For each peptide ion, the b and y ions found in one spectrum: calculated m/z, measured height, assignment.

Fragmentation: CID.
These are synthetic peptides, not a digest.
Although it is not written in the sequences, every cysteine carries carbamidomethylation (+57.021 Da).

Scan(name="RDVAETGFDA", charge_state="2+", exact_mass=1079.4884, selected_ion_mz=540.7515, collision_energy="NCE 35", productMz=[205.082,272.135,286.145,336.669,352.150,365.180,371.204,409.172,438.714,442.241,496.228,510.219,571.283,639.262,672.331,710.299,729.353,876.421,991.448], intensity=[24.0,1.0,2.0,8.0,6.0,2.0,62.0,80.0,24.0,15.0,100.0,38.0,60.0,8.0,29.0,4.0,23.0,67.0,5.0], label=["y2","b2","b5++","b6++","y3","b7++","b3","y4","b8++","b4","b9++","y5","b5","y6","b6","y7","b7","b8","b9"])

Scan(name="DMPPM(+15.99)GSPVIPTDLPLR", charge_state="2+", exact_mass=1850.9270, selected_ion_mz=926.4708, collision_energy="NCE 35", productMz=[385.256,498.340,714.414,732.269,803.437,811.467,868.957,1023.620,1041.474,1120.672,1207.704,1264.726,1354.602,1467.686,1508.814], intensity=[1.0,4.0,1.0,5.0,100.0,23.0,2.0,4.0,13.0,10.0,1.0,1.0,1.0,2.0,2.0], label=["y3","y4","y6","b7","y15++","y7","y16++","y9","b10","y10","y11","y12","b13","b14","y14"])

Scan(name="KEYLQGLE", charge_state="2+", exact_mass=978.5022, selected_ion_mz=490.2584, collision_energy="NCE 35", productMz=[148.060,258.145,261.145,318.166,360.190,416.732,421.208,446.225,534.292,559.309,662.351,719.372,722.372,832.456], intensity=[25.0,4.0,5.0,38.0,3.0,40.0,14.0,41.0,37.0,13.0,73.0,21.0,12.0,100.0], label=["y1","b2","y2","y3","b6++","b7++","b3","y4","b4","y5","b5","b6","y6","b7"])

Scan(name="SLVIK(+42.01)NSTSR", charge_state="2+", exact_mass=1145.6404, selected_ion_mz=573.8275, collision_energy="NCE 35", productMz=[175.119,201.123,262.151,282.640,300.192,363.199,367.693,413.276,424.235,443.256,450.231,473.769,530.311,564.274,583.381,697.424,734.379,784.456,847.463,885.504,946.532,972.536], intensity=[2.0,18.0,12.0,3.0,35.0,13.0,1.0,16.0,23.0,2.0,23.0,98.0,2.0,100.0,16.0,13.0,58.0,8.0,65.0,8.0,23.0,4.0], label=["y1","b2","y2","y5++","b3","y3","y6++","b4","y7++","b8++","y4","y8++","y9++","y5","b5","b6","y6","b7","y7","b8","y8","b9"])